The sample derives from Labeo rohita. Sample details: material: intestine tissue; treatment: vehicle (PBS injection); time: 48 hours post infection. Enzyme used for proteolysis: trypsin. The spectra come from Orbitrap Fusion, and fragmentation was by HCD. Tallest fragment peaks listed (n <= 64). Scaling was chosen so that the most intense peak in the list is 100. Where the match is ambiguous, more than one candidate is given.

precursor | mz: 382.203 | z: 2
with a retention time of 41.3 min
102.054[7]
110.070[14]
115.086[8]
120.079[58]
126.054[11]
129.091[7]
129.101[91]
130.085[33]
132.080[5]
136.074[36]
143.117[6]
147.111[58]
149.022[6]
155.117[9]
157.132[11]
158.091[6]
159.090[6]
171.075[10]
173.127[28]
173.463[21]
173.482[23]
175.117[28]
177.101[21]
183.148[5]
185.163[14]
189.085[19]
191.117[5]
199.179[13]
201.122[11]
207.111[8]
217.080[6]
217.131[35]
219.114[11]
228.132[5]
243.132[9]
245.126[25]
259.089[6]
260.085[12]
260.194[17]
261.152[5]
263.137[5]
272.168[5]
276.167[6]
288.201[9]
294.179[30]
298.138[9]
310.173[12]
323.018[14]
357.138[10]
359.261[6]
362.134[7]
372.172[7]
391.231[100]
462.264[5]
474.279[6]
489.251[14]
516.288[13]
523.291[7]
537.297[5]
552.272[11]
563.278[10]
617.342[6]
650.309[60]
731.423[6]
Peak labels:
147.111: y_1 +K
294.179: y_2 +F
391.231: y_3 +P
563.278: y_5 +GD
650.309: y_6 +S
201.122: b_2 +IS
129.101: y_1-H2O
130.085: y_1-NH3
276.167: y_2-H2O
173.127: a_2
260.085: internal-SGD
357.138: internal-SGDP
120.079: imm F
First choice: ISGDPFK
How sure: high
Modifications: none
Formula: C35H54N8O11
Matched intensity: 47%
Bond coverage: 5 of 6
From protein: Far upstream element-binding protein 2 (H4Q32_003773, A0ABQ8MX74)
Species: Labeo rohita
Neutral mass: 762.391 Da